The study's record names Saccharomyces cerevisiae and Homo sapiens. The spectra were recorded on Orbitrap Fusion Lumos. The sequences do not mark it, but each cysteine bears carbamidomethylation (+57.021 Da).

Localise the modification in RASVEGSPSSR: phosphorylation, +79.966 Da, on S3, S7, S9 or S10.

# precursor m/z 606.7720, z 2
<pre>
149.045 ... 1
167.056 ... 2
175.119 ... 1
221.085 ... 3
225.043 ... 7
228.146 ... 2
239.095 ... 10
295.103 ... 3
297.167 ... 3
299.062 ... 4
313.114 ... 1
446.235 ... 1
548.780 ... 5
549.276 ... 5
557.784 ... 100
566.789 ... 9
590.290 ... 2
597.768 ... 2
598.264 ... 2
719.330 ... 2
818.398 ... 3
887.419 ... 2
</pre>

S3 fits y6 at 590.290, y7 at 719.330 and y8 at 818.398; the alternative, S7, fails to. Agreement with y6 at 590.290, y7 at 719.330 and y8 at 818.398 is found for S3 but not for S9. y6 at 590.290, y7 at 719.330 and y8 at 818.398 will fit S3 but will not fit S10. It is on S3, making the peptide RAS[Phospho]VEGSPSSR.

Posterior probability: 99%
Interpreted peaks:
175.119  y1
228.146  b2
297.167  b3-H3PO4
446.235  y4
557.784  precursor-H3PO4 2+
590.290  y6
597.768  precursor-H2O 2+
598.264  precursor-NH3 2+
719.330  y7
818.398  y8
887.419  y9-H3PO4